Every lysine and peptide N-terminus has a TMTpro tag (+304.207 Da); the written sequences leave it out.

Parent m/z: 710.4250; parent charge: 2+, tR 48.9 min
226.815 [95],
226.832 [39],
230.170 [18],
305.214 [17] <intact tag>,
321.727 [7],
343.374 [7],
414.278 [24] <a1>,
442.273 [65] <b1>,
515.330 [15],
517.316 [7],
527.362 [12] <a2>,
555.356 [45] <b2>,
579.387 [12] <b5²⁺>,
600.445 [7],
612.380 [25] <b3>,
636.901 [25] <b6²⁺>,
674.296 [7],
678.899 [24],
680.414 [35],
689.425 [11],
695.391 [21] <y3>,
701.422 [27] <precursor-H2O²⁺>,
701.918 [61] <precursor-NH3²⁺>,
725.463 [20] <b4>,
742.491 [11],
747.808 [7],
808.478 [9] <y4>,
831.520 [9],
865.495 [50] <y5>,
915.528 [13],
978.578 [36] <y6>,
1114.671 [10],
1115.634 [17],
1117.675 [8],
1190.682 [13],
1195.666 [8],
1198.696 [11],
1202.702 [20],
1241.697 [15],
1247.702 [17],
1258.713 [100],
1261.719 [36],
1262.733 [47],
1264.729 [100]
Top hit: HLGLKDE 99%
Mods: only the fixed ones
Elemental formula: C51[13C]14H108N12[15N]4O18
Monoisotopic mass: 1418.8379 Da
Matched intensity: 39%
Bond coverage: 6 of 6
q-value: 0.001
Observed mass: 1418.835 Da

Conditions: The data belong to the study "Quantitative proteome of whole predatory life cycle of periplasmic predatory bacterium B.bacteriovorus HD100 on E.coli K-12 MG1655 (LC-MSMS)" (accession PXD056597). In terms of species, the sample is from Bdellovibrio bacteriovorus HD100. The sample: strain: HD100 and K-12 MG1655; material: cell pellet; genotype: wild type; medium: Ca/HEPES buffer. The proteins underwent trypsin digestion. Instrument for these spectra: Orbitrap Fusion Lumos.